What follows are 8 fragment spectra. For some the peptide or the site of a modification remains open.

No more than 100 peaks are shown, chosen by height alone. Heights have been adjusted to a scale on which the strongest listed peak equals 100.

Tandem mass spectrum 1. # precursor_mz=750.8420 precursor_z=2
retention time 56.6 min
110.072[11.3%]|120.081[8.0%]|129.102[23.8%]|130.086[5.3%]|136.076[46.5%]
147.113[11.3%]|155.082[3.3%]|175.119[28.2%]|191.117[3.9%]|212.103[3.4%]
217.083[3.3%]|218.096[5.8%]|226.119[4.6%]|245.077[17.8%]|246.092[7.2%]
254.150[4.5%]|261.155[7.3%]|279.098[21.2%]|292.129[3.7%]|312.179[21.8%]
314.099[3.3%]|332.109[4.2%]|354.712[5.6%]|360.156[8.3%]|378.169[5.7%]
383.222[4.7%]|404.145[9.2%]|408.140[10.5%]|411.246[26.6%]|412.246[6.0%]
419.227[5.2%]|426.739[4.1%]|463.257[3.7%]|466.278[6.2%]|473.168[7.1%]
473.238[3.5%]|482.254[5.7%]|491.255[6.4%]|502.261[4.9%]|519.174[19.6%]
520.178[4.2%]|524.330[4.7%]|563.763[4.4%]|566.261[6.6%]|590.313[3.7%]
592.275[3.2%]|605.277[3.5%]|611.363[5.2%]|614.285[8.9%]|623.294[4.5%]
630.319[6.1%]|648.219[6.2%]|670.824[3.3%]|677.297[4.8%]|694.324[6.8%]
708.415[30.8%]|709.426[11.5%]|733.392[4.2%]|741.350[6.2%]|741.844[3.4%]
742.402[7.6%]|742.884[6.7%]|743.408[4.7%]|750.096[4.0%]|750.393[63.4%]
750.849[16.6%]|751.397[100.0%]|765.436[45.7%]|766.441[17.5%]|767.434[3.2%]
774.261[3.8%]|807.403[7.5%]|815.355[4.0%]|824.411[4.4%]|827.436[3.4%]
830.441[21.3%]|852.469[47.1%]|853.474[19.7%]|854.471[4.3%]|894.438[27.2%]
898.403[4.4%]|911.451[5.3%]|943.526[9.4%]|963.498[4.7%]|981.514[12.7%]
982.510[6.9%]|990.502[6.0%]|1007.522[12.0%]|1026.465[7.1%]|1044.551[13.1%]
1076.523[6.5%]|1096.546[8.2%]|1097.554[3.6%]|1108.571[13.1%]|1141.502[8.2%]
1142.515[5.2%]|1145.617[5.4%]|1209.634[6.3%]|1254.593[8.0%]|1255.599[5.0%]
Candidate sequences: {"AC[Propionamide]LDDSYASGEGLK at M+1": "95%"}
Taxon: Homo sapiens; Measured neutral mass: 1499.669 Da (M+1 peak)
Assignments: y1 (147.113) | y6 (590.313) | y8 (824.411) | y9 (911.451) | y10 (1026.465) | y11 (1141.502) | y12 (1254.593) | b2 (246.092) | y1-H2O (129.102) | y1-NH3 (130.086) | a2 (218.096) | Y immonium (136.076) | y11 iso1 (1142.515) | y12 iso1 (1255.599)

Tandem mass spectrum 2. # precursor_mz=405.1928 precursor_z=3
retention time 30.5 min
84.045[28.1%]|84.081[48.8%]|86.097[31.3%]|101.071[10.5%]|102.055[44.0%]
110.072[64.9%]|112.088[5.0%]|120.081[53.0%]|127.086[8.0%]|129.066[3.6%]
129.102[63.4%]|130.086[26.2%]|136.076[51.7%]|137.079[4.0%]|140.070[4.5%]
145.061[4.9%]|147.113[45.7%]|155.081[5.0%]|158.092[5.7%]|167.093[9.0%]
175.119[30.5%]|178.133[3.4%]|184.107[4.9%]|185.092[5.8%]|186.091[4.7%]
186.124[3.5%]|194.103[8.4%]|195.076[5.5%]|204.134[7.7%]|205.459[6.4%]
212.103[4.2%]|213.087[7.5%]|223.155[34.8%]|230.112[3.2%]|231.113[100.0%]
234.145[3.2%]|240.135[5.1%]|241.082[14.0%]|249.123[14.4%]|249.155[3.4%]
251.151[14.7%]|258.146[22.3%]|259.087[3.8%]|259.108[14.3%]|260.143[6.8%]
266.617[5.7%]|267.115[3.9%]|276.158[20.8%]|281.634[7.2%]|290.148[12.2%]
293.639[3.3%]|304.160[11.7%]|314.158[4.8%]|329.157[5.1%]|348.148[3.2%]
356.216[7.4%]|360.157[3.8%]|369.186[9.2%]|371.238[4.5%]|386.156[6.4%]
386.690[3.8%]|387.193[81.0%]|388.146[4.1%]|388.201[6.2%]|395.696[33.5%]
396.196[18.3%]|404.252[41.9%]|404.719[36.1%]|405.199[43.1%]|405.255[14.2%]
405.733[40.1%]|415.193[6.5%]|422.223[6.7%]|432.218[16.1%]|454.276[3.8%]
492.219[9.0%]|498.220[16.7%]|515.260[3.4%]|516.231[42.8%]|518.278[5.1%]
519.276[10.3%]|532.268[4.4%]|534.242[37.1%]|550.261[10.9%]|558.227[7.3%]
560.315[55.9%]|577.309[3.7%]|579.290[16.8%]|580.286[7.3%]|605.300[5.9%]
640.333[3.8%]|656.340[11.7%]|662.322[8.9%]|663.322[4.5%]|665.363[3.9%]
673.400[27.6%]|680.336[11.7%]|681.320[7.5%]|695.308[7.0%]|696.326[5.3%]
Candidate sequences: {"[Carbamidomethyl]-HFSEHPSTSK": "30%"}
Measured neutral mass: 1212.557 Da
Assignments: y1 (147.113) | y2 (234.145) | y4 (422.223) | y5 (519.276) | y5^2+ (260.143) | y6 (656.340) | b4 (558.227) | b5^2+ (348.148) | y1-H2O (129.102) | y1-NH3 (130.086) | a1 (167.093) | a2 (314.158) | E-H2O immonium (84.045) | K-NH3 immonium (84.081) | E immonium (102.055) | H immonium (110.072) | F immonium (120.081)

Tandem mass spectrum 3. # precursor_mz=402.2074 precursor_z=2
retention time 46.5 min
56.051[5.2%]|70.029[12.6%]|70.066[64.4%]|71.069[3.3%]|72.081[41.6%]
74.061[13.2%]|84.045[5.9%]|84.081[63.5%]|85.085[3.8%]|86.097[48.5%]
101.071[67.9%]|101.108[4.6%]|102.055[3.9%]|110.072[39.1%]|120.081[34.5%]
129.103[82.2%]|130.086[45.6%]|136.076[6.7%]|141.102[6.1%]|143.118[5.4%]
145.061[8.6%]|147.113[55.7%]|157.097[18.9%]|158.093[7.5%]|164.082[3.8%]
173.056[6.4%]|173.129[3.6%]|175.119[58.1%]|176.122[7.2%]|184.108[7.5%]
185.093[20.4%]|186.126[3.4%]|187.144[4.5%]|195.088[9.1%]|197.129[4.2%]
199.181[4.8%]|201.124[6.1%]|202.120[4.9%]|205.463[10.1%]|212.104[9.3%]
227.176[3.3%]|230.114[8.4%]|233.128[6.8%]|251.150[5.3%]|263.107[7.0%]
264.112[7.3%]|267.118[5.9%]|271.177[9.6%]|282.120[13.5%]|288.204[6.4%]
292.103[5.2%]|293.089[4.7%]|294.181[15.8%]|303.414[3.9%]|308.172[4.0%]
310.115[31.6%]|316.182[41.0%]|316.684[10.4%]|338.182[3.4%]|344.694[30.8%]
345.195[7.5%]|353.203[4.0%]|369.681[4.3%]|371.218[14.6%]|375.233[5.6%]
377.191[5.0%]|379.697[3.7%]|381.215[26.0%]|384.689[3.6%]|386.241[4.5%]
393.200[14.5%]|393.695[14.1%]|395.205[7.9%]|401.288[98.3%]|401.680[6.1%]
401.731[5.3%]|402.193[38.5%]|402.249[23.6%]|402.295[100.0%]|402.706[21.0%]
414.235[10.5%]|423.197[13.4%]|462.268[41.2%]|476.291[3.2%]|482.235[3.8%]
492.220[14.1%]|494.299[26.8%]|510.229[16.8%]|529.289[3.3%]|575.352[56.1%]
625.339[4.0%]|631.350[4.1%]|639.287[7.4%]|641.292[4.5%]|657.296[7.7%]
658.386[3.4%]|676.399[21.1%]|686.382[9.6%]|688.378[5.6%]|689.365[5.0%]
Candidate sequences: {"N[Deamidated]GHLSFK": "99%"}
Taxon: Homo sapiens; Measured neutral mass: 802.400 Da
Assignments: y1 (147.113) | y2 (294.181) | y3 (381.215) | y4 (494.299) | y5 (631.350) | y5^2+ (316.182) | y6 (688.378) | y6^2+ (344.694) | b2 (173.056) | b3 (310.115) | b4 (423.197) | b4^2+ (212.104) | b5 (510.229) | b6 (657.296) | y1-H2O (129.103) | y1-NH3 (130.086) | y4-H2O (476.291) | b3-H2O (292.103) | b3-NH3 (293.089) | b5-H2O (492.220) | b6-H2O (639.287) | a2 (145.061) | a3 (282.120) | a4 (395.205) | a5 (482.235) | parent-H2O^2+ (393.200) | parent-NH3^2+ (393.695) | internal-GHL (308.172) | internal-HLS (338.182) | K-NH3 immonium (84.081) | L/I immonium (86.097) | K immonium (101.108) | H immonium (110.072) | F immonium (120.081) | K-NH3 immonium iso1 (85.085) | y5^2+ iso1 (316.684) | y6^2+ iso1 (345.195)

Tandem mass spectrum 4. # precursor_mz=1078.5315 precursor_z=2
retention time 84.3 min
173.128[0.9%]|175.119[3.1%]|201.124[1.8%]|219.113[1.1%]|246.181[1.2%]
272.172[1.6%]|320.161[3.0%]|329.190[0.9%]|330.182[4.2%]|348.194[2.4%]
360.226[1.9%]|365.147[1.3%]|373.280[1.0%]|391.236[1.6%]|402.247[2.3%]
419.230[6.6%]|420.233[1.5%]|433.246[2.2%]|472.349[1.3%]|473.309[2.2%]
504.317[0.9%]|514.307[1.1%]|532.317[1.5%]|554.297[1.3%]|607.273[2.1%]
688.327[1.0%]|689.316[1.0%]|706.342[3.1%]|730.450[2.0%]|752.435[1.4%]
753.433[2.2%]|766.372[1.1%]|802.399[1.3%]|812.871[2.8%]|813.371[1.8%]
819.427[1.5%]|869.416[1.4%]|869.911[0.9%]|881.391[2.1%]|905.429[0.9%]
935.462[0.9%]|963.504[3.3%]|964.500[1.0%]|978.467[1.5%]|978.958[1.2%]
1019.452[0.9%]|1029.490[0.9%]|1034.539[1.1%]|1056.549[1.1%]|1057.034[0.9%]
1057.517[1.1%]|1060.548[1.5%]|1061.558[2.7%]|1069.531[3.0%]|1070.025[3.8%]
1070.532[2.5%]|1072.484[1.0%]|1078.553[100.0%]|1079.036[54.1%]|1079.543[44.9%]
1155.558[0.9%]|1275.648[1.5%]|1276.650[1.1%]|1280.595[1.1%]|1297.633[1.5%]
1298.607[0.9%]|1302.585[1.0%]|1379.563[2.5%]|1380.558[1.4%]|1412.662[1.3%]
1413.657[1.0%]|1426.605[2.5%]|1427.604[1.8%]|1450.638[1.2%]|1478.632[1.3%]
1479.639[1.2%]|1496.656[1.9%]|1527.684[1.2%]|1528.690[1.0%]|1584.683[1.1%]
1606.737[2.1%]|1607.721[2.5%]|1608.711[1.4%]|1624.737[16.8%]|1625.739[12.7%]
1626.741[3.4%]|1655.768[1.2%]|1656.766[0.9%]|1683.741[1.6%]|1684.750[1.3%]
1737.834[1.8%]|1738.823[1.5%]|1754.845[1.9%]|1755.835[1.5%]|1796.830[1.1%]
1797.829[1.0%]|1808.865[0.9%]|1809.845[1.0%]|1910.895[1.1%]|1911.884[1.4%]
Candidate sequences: none found
Measured neutral mass: 2155.048 Da

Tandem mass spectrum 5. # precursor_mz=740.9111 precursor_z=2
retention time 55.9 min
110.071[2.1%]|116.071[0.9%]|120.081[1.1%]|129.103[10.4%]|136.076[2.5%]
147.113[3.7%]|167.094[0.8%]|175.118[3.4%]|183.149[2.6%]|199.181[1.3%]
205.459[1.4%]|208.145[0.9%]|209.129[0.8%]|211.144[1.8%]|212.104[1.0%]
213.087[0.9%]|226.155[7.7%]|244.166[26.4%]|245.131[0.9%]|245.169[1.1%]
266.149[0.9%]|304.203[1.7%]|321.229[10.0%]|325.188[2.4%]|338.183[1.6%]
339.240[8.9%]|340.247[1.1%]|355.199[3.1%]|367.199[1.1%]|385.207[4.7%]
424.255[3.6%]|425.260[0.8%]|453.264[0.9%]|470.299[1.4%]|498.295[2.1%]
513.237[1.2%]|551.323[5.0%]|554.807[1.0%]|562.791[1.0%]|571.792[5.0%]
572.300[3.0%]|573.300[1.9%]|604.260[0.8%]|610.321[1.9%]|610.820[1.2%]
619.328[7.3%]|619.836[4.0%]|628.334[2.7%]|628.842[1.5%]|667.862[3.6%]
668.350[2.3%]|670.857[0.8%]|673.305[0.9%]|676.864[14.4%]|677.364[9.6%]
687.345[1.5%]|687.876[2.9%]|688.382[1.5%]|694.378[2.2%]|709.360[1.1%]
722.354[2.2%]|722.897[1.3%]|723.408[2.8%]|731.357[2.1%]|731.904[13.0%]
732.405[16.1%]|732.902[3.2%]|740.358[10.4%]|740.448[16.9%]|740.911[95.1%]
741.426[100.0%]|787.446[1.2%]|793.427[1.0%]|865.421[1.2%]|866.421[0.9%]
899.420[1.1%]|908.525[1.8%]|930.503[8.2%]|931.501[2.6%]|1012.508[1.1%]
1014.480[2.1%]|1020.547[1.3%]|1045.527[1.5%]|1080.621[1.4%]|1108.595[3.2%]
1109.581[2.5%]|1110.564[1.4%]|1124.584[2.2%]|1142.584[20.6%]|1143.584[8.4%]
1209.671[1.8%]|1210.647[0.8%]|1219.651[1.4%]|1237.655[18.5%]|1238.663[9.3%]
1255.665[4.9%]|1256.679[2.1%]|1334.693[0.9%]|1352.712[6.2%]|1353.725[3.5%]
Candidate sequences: unknown
Measured neutral mass: 1479.808 Da

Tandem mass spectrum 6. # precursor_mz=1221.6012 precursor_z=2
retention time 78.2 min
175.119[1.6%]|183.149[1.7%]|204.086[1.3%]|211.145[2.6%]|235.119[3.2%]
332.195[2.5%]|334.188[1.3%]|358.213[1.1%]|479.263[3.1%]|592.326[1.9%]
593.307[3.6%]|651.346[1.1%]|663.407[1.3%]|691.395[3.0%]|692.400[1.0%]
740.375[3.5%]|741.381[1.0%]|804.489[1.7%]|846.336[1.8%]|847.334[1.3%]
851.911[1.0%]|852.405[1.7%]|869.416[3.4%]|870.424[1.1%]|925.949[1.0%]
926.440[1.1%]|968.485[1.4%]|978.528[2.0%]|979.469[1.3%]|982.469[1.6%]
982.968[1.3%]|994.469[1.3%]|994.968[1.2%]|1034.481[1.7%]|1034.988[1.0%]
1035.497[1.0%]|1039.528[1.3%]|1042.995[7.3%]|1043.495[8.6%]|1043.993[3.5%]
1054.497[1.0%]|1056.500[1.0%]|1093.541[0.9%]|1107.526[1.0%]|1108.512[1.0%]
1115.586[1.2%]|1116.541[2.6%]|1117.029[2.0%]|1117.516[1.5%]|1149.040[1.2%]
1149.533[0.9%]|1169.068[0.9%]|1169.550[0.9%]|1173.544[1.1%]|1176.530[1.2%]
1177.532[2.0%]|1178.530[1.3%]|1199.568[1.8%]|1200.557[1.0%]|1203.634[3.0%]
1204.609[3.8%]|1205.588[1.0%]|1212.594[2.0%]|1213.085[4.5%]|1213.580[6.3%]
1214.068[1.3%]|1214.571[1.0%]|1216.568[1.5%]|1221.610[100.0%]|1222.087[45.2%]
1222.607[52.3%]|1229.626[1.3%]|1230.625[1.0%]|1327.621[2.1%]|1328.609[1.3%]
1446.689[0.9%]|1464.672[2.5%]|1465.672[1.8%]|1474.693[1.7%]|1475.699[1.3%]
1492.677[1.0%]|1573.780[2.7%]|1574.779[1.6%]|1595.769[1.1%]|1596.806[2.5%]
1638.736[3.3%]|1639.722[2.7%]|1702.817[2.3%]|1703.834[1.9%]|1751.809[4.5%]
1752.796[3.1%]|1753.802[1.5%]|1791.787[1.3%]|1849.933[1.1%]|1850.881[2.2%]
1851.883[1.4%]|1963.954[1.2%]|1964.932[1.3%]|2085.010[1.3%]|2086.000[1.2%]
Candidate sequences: {"PLFPHVLC[Propionamide]HNC[Propionamide]AVEFNFGQK": "99%"}
Taxon: Homo sapiens; Measured neutral mass: 2441.188 Da
Assignments: y3 (332.195) | y4 (479.263) | y5 (593.307) | y6 (740.375) | y7 (869.416) | y8 (968.485) | y9 (1039.528) | y11 (1327.621) | y12 (1464.672) | y13 (1638.736) | y14 (1751.809) | y15 (1850.881) | y15^2+ (925.949) | y16^2+ (994.469) | y17 (2085.010) | y17^2+ (1042.995) | y18^2+ (1116.541) | b2 (211.145) | b3 (358.213) | b5 (592.326) | b6 (691.395) | b7 (804.489) | b8 (978.528) | b9 (1115.586) | b10 (1229.626) | b12 (1474.693) | b13 (1573.780) | b14 (1702.817) | b14^2+ (851.911) | b16 (1963.954) | b16^2+ (982.469) | y7-NH3 (852.405) | y17-NH3^2+ (1034.481) | y18-H2O^2+ (1107.526) | a2 (183.149) | parent-H2O^2+ (1212.594) | parent-NH3^2+ (1213.085) | internal-PH (235.119) | internal-PHV (334.188) | b6 iso1 (692.400) | y6 iso1 (741.381) | y7 iso1 (870.424) | b16^2+ iso1 (982.968) | y16^2+ iso1 (994.968) | y17-NH3^2+ iso1 (1034.988) | y17-NH3^2+ iso2 (1035.497) | y17^2+ iso1 (1043.495) | y17^2+ iso2 (1043.993) | parent-NH3^2+ iso1 (1213.580) | b10 iso1 (1230.625) | y12 iso1 (1465.672) | b12 iso1 (1475.699) | b13 iso1 (1574.779) | b14 iso1 (1703.834) | y15 iso1 (1851.883) | y17 iso1 (2086.000)

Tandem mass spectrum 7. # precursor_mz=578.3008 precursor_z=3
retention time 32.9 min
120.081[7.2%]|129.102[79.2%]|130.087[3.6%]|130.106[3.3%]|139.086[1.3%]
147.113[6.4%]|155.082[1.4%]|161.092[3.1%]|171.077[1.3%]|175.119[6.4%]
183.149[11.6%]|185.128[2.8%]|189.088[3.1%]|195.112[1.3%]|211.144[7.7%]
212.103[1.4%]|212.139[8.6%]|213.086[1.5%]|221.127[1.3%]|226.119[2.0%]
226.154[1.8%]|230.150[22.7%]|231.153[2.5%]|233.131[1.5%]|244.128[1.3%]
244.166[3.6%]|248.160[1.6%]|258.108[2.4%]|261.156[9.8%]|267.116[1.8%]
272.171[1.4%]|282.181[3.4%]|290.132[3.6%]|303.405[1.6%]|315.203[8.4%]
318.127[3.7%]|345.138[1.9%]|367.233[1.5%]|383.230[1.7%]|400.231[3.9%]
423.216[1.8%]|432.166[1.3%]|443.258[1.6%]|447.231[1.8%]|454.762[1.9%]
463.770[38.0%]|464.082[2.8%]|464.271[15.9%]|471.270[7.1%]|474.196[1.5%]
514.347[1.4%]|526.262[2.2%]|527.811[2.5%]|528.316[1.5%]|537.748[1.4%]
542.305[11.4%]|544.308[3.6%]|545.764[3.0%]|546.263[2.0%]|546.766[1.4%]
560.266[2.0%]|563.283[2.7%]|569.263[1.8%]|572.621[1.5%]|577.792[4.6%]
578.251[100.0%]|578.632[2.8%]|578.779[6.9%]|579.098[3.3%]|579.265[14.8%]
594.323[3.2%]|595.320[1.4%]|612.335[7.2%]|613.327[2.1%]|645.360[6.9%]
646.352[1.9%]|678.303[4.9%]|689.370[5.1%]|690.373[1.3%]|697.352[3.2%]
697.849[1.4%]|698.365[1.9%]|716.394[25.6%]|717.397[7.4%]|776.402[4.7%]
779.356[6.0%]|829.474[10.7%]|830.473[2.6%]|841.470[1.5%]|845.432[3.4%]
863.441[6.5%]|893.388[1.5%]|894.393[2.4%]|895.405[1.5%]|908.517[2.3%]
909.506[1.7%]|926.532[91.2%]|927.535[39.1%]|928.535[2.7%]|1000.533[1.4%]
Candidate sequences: {"[Carbamidomethyl]-GPKPAFGQQHQQQPK": "30%"}
Measured neutral mass: 1731.881 Da
Assignments: y1 (147.113) | y2 (244.166) | y7^2+ (447.231) | y12^2+ (697.352) | b2 (212.103) | y1-H2O (129.102) | y1-NH3 (130.087) | y2-H2O (226.154) | parent-NH3^3+ (572.621) | F immonium (120.081) | y1-H2O iso1 (130.106) | y12^2+ iso1 (697.849)

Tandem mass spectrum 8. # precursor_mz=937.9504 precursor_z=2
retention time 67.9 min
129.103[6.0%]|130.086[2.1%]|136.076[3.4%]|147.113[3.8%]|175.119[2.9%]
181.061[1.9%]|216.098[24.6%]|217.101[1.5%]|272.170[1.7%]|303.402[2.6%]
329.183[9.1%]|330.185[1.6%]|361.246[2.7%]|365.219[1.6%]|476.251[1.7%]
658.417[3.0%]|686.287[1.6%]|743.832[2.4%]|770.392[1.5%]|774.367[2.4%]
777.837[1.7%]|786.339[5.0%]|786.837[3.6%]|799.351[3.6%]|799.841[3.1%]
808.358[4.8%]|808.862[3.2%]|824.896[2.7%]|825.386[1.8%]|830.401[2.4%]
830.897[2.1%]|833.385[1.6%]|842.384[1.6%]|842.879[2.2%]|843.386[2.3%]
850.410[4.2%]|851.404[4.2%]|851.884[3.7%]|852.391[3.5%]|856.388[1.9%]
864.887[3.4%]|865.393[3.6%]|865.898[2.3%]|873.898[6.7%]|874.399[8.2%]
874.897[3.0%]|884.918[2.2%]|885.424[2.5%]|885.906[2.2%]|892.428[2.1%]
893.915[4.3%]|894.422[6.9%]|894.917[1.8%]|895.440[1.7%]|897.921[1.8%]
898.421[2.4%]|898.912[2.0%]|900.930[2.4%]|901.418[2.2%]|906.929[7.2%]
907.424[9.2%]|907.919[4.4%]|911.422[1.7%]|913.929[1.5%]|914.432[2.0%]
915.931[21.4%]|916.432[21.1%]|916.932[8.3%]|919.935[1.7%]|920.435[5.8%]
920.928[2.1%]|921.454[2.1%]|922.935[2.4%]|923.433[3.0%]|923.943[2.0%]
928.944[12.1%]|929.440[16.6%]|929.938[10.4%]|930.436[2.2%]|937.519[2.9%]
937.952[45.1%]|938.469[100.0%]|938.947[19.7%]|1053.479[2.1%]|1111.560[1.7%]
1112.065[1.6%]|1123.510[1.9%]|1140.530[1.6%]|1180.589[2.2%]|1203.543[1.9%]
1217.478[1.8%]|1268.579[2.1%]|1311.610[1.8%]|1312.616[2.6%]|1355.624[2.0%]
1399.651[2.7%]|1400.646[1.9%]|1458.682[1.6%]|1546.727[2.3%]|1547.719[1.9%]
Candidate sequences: {"SQIFSTASDNQPTVTIK and a potassium ion in place of a proton (+37.956 Da), position not fixed by the fragments": "90%"}
Taxon: Homo sapiens; Measured neutral mass: 1873.886 Da
Assignments: y1 (147.113) | y3 (361.246) | y6 (658.417) | y9 (1053.479) | y10 (1140.530) | y12 (1312.616) | y13 (1399.651) | y14 (1546.727) | y15^2+ (830.401) | y16^2+ (894.422) | b2 (216.098) | b3 (329.183) | b4 (476.251) | b11 (1217.478) | y1-H2O (129.103) | y1-NH3 (130.086) | y10-NH3 (1123.510) | y16-NH3^2+ (885.906) | parent-H2O^2+ (928.944) | parent-NH3^2+ (929.440) | parent^2+ (937.952) | b2 iso1 (217.101) | b3 iso1 (330.185) | y15^2+ iso1 (830.897) | y16^2+ iso1 (894.917) | parent-NH3^2+ iso1 (929.938) | parent-NH3^2+ iso2 (930.436) | y13 iso1 (1400.646) | y14 iso1 (1547.719)

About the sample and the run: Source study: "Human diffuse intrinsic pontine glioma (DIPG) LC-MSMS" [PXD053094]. The origin of the sample is Homo sapiens. The sample: material: anti-Flag immunoprecipitate from whole-cell lysate; extract: Flag affinity pull-down, SDS-PAGE gel bands. Proteolysis was carried out with trypsin. Fragment spectra were generated by HCD and measured on Q Exactive HF.